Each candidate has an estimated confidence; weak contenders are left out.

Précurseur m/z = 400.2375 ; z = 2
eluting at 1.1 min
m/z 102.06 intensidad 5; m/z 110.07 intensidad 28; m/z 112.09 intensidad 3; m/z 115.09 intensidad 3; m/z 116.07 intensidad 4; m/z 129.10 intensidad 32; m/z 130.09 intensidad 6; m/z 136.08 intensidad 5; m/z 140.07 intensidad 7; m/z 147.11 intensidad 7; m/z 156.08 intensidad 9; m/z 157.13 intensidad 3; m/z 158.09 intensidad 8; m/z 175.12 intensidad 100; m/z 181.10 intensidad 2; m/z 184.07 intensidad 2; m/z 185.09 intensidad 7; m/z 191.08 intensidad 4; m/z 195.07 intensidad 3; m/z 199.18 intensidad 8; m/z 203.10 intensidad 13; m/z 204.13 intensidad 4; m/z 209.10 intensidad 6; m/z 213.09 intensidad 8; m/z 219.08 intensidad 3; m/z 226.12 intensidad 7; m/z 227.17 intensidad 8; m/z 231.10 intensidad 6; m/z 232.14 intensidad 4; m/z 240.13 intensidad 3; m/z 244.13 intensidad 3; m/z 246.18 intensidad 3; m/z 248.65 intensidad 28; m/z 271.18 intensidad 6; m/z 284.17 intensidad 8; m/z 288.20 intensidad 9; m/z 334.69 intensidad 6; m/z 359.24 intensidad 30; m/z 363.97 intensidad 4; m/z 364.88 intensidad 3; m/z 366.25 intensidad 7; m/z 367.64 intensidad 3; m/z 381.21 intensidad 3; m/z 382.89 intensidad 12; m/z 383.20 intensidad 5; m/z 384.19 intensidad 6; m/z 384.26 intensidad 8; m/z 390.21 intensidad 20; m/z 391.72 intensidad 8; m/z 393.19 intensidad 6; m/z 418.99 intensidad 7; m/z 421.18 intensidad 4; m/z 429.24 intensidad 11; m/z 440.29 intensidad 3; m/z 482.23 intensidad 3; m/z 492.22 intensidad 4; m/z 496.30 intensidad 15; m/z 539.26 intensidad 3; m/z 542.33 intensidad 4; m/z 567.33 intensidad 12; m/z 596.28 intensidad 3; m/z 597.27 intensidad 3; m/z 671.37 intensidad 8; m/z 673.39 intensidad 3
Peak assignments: 147.11: y1 +K | 204.13: y2 +G | 429.24: y4 +PQ | 542.33: y5 +I | 671.37: y6 +E | 129.10: y1-H2O | 130.09: y1-NH3 | 240.13: b2-H2O | 391.72: p-NH3^2+ | 102.06: immonium E
Ranked matches:
1) KEIPQGK	90%
Modified residues: none
Elemental formula: C35H62N10O11
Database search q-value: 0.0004
Order taken from the database: P4-Q5

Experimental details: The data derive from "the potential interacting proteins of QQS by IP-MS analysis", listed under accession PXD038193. Sample origin: Arabidopsis thaliana. Sample conditions: material: anthers; time: flower stage 12-15; genotype: QQS overexpression (35S:QQS-GFP); extract: anti-GFP immunoprecipitation. Peptides were produced with trypsin as the protease. MS2 spectra: HCD, acquired on LTQ.